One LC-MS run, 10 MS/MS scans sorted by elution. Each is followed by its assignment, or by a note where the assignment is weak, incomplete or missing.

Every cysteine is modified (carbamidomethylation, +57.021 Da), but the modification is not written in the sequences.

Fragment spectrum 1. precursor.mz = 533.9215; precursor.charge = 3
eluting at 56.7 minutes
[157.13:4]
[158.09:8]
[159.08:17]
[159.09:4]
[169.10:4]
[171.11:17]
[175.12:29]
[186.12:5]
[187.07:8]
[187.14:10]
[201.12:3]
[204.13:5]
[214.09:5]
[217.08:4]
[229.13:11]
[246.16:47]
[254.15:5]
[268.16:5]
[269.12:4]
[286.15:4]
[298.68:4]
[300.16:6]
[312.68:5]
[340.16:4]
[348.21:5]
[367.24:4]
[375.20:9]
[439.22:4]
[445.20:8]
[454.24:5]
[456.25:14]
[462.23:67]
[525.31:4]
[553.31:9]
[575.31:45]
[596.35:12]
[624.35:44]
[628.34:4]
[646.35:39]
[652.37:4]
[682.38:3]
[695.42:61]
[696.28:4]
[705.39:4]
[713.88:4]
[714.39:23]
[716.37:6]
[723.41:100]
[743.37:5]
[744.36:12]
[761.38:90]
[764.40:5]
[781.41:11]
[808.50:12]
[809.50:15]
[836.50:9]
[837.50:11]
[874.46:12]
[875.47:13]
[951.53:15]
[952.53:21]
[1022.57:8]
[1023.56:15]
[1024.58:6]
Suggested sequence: TIVSDDTFTTSDAAR [tentative]
Precursor neutral mass: 1598.743 Da
Ions assigned: 175.12 y_1, 246.16 y_2, 158.09 y_1-NH3, 229.13 y_2-NH3, 187.14 a_2

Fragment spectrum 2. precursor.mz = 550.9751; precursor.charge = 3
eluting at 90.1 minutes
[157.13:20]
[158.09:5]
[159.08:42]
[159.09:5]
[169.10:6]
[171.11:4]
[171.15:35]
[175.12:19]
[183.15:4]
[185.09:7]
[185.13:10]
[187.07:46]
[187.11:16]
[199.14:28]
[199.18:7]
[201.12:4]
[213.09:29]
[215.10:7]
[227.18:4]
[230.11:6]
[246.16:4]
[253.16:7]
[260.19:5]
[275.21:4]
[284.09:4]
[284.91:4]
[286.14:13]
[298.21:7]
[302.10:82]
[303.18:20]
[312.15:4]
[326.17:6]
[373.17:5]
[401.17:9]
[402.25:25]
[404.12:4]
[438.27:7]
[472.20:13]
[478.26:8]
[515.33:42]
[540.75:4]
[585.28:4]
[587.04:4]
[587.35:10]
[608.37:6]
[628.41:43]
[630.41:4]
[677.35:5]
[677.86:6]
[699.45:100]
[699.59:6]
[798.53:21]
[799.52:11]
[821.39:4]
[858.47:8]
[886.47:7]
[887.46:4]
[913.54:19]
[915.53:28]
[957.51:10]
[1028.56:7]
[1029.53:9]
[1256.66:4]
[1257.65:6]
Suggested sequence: VVVPDIAAYDAVYKK [good]
Intensity explained: 13%
Precursor neutral mass: 1649.903 Da
Ions assigned: 275.21 y_2, 438.27 y_3, 608.37 y_5, 886.47 y_7, 957.51 y_8, 1028.56 y_9, 1256.66 y_11, 677.35 y_12^2, 199.14 b_2, 298.21 b_3, 171.15 a_2

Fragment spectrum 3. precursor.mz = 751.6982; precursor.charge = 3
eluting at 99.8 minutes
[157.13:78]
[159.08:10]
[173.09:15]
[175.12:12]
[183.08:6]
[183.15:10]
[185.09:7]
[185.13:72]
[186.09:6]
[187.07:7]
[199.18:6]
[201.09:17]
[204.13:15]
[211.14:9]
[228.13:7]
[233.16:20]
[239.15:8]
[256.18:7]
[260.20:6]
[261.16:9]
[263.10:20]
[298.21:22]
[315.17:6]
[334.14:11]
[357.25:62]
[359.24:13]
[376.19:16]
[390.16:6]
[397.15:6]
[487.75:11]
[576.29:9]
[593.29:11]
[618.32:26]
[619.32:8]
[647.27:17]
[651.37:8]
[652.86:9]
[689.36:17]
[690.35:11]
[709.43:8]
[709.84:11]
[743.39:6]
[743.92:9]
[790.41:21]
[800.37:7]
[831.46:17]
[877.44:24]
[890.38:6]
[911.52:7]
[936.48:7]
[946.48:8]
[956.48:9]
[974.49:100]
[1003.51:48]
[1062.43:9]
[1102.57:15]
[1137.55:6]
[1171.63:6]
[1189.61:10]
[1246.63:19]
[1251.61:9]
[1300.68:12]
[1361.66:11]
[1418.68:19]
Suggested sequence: EAMTASLGGLANYPSTAGSDALR [good]
Intensity explained: 33%
Precursor neutral mass: 2252.073 Da
Ions assigned: 175.12 y_1, 359.24 y_3, 618.32 y_6, 689.36 y_7, 790.41 y_8, 877.44 y_9, 974.49 y_10, 487.75 y_10^2, 1137.55 y_11, 1251.61 y_12, 201.09 b_2, 956.48 y_10-H2O, 1418.68 y_14-NH3, 709.84 y_14-NH3^2, 183.08 b_2-H2O, 800.37 b_9-H2O, 173.09 a_2, 228.13 int(LGG), 315.17 int(SLGG)

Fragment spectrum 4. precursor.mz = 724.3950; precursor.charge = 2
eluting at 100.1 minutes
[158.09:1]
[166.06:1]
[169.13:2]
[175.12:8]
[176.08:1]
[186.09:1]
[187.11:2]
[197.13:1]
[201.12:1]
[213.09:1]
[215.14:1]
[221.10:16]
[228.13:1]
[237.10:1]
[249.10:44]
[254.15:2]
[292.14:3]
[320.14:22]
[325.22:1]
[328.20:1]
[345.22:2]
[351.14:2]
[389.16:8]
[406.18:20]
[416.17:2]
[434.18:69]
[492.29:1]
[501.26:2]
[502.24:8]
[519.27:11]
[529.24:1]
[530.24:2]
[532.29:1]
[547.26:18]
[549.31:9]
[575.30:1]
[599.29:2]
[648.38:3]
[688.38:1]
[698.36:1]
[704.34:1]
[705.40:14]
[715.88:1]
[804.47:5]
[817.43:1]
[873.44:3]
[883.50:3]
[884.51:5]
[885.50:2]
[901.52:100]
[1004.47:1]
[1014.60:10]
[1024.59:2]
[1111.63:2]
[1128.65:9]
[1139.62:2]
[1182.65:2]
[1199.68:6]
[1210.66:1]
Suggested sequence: [Gln->pyro-Glu]-QHANLPVGVGFGIR [firm]
Intensity explained: 87%
Precursor neutral mass: 1446.775 Da
Ions assigned: 175.12 y_1, 345.22 y_3, 492.29 y_4, 549.31 y_5, 648.38 y_6, 705.40 y_7, 804.47 y_8, 901.52 y_9, 1014.60 y_10, 1128.65 y_11, 1199.68 y_12, 249.10 b_2, 320.14 b_3, 434.18 b_4, 547.26 b_5, 158.09 y_1-NH3, 328.20 y_3-NH3, 532.29 y_5-NH3, 688.38 y_7-NH3, 1111.63 y_11-NH3, 416.17 b_4-H2O, 530.24 b_5-NH3, 221.10 a_2, 292.14 a_3, 406.18 a_4, 519.27 a_5, 715.88 p-NH3^2, 169.13 int(PV-CO), 186.09 int(AN), 197.13 int(PV), 228.13 int(NL), 254.15 int(PVG)

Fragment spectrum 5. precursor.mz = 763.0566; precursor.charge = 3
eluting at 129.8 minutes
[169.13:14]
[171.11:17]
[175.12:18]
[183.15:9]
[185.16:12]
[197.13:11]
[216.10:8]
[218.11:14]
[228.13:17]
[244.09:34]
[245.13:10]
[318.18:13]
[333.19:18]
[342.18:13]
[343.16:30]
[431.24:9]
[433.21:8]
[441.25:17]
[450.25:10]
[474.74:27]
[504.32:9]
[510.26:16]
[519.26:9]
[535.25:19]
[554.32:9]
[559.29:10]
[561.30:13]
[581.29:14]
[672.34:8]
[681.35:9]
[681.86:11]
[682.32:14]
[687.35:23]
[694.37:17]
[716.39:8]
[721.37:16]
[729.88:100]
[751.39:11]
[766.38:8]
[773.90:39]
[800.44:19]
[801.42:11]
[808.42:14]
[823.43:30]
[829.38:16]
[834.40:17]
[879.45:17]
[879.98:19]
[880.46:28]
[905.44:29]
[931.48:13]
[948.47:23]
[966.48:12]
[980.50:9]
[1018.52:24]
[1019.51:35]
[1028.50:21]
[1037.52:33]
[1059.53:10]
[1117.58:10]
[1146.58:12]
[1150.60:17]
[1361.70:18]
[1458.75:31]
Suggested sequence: FPDAQIAGLDISGAMLQQAGQR [good]
Intensity explained: 15%
Precursor neutral mass: 2286.148 Da
Ions assigned: 175.12 y_1, 431.24 y_4, 559.29 y_5, 687.35 y_6, 800.44 y_7, 931.48 y_8, 1059.53 y_10, 1146.58 y_11, 808.42 y_16^2, 245.13 b_2, 672.34 b_6, 1028.50 b_10

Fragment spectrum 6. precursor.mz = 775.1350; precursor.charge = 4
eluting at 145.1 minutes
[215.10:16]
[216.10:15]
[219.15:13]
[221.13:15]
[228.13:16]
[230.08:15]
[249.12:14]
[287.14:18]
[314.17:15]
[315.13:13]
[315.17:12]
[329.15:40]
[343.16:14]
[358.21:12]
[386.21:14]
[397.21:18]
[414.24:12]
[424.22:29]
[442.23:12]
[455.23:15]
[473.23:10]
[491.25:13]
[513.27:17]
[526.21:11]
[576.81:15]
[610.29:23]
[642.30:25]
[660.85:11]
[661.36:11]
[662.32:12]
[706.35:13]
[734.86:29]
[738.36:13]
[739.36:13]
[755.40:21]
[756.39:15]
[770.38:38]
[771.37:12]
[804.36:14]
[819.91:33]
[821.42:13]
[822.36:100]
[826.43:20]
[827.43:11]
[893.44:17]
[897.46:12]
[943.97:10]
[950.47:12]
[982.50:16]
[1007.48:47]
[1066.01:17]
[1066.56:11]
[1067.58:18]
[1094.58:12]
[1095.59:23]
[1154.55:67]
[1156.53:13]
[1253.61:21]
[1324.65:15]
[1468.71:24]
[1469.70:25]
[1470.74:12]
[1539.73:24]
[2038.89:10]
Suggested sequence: VDNIAEIAAAGADTFVAGSAVFGKPDADGGYK [firm]
Intensity explained: 70%
Precursor neutral mass: 3096.511 Da
Ions assigned: 424.22 y_4, 610.29 y_6, 822.36 y_8, 950.47 y_9, 1007.48 y_10, 1154.55 y_11, 1253.61 y_12, 1324.65 y_13, 706.35 y_14^2, 1468.71 y_15, 734.86 y_15^2, 1539.73 y_16, 770.38 y_16^2, 819.91 y_17^2, 893.44 y_18^2, 943.97 y_19^2, 215.10 b_2, 329.15 b_3, 442.23 b_4, 513.27 b_5, 642.30 b_6, 755.40 b_7, 826.43 b_8, 897.46 b_9, 804.36 y_8-H2O, 738.36 b_7-NH3, 414.24 a_4, 216.10 int(AGS), 221.13 int(TF-CO), 228.13 int(NI), 230.08 int(DN), 249.12 int(TF), 287.14 int(AGSA), 314.17 int(IAE), 315.17 int(VAGS), 343.16 int(DNI), 1469.70 y_15 isotope

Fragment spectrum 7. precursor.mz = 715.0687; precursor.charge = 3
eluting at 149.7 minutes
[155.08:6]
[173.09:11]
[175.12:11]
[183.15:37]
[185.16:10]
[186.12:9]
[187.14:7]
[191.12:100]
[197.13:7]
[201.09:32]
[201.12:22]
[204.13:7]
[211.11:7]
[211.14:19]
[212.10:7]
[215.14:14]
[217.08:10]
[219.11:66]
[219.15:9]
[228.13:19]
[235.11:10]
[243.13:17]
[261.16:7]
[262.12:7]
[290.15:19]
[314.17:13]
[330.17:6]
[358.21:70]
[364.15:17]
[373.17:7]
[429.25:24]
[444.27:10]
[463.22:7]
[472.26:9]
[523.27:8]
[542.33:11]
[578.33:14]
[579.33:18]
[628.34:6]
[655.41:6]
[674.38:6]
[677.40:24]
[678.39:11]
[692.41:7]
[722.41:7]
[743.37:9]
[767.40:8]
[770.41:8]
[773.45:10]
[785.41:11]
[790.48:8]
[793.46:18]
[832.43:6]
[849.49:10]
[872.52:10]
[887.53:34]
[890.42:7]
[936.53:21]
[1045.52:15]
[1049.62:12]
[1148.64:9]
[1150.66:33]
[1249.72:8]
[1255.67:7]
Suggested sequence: VQTGLSQAPIFNPIVGNFLK [good]
Intensity explained: 17%
Precursor neutral mass: 2142.184 Da
Ions assigned: 204.13 y_3^2, 261.16 y_4^2, 578.33 y_5, 677.40 y_6, 790.48 y_7, 887.53 y_8, 444.27 y_8^2, 1148.64 y_10, 228.13 b_2, 785.41 b_8, 773.45 y_7-NH3, 211.11 b_2-NH3, 767.40 b_8-H2O
Apparently also in the isolation window: AFAELTDFVTLSGHLLAPGGK [z=3] - 219.11 b_2, 290.15 b_3, 358.21 y_4, 429.25 y_5, 542.33 y_6, 655.41 y_7, 849.49 y_9, 936.53 y_10, 1150.66 y_12, 1249.72 y_13

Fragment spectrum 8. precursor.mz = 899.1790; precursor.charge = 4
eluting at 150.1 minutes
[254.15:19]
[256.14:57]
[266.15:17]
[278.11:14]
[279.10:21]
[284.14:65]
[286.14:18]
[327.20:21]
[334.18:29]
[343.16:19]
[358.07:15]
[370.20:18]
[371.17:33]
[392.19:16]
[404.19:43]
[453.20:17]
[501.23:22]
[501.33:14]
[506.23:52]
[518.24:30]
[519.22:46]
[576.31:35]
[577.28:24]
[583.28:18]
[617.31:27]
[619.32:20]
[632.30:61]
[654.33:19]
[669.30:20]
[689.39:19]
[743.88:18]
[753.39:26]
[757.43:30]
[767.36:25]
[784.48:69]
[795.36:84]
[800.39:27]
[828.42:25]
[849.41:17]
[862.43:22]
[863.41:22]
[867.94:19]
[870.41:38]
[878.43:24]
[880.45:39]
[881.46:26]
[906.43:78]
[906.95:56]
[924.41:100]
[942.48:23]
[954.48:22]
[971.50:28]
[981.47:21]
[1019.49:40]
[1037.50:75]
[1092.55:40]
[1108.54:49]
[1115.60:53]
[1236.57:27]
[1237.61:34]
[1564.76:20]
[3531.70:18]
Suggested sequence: NLYDLPPEEDAKIPTVCSSLDQALEYLDNDR [good]
Intensity explained: 32%
Precursor neutral mass: 3592.687 Da
Ions assigned: 404.19 y_3, 519.22 y_4, 632.30 y_5, 795.36 y_6, 924.41 y_7, 1037.50 y_8, 1108.54 y_9, 1236.57 y_10, 506.23 b_4, 619.32 b_5, 942.48 b_8, 1019.49 y_8-H2O, 767.36 y_13-H2O^2

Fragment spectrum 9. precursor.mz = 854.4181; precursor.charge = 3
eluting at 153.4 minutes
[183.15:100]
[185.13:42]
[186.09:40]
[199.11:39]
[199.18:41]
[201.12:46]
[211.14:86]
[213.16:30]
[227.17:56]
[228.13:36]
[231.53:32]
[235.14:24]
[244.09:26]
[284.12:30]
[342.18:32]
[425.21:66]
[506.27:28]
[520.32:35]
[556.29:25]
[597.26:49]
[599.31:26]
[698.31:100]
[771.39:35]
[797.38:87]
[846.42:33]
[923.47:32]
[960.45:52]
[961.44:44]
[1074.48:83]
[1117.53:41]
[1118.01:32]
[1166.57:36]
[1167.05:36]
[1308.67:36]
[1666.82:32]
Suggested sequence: MGTGLLVTELMGQGVNYVTGDYSR [good]
Intensity explained: 28%
Precursor neutral mass: 2560.232 Da
Ions assigned: 425.21 y_3, 597.26 y_5, 698.31 y_6, 797.38 y_7, 960.45 y_8, 1074.48 y_9

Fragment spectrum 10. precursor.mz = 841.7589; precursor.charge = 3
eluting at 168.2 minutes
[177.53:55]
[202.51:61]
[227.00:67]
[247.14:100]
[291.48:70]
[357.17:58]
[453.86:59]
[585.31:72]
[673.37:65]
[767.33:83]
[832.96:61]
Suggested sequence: VFFVPSPSIPMLDVNIDFDAGSR [tentative]
Precursor neutral mass: 2522.255 Da
Ions assigned: 767.33 y_7, 247.14 b_2

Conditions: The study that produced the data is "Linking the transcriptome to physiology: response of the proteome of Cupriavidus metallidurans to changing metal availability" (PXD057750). Organism: Cupriavidus metallidurans CH34. Conditions of this sample: medium: Tris-buffered mineral salt medium with sodium gluconate. Proteolytic enzyme: trypsin. Instrument used: Orbitrap Exploris 480. Fragmentation used: HCD.